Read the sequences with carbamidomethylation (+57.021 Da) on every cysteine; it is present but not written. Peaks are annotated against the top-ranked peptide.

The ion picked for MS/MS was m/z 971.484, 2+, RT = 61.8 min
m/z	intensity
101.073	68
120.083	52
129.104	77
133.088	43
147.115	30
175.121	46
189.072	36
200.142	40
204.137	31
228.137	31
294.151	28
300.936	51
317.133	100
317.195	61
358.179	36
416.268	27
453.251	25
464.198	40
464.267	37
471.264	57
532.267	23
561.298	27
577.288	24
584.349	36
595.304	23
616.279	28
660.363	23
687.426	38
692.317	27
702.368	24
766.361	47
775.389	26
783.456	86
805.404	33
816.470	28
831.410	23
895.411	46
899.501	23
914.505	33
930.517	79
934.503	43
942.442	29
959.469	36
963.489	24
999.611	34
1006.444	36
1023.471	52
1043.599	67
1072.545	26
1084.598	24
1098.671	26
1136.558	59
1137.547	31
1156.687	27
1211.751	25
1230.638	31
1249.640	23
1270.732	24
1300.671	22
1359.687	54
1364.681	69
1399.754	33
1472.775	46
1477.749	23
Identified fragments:
* 147.115 = y1
* 294.151 = y2
* 464.267 = y4
* 595.304 = y5
* 766.361 = y7
* 895.411 = y8
* 1023.471 = y9
* 1136.558 = y10
* 1249.640 = y11
* 1364.681 = y12
* 1477.749 = y13
* 189.072 = b2
* 317.133 = b3
* 464.198 = b4
* 577.288 = b5
* 692.317 = b6
* 805.404 = b7
* 129.104 = y1-H2O
* 702.368 = y7-CH4SO
* 831.410 = y8-CH4SO
* 959.469 = y9-CH4SO
* 1006.444 = y9-NH3
* 1300.671 = y12-CH4SO
* 101.073 = Q immonium
* 120.083 = F immonium
Possible peptides:
  GMQFLDLIQEGNMGLM[Oxidation]K selected as M+1 (confidence 0.90)
Mods: oxidation on M16
Calculated mass: 1939.9206 Da
Bond coverage: 13 of 16
Observed mass: 1940.953 Da (M+1 peak)
Order taken from the database: G1-M2, G11-N12, G14-L15

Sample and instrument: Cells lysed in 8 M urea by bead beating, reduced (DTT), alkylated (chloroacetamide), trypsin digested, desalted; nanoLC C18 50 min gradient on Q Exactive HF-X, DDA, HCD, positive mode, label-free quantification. Recorded for this sample: material: bacterial cells; medium: meat simulation medium; time: exponential growth phase. Digestion: trypsin. Instrument: Q Exactive HF-X, HCD.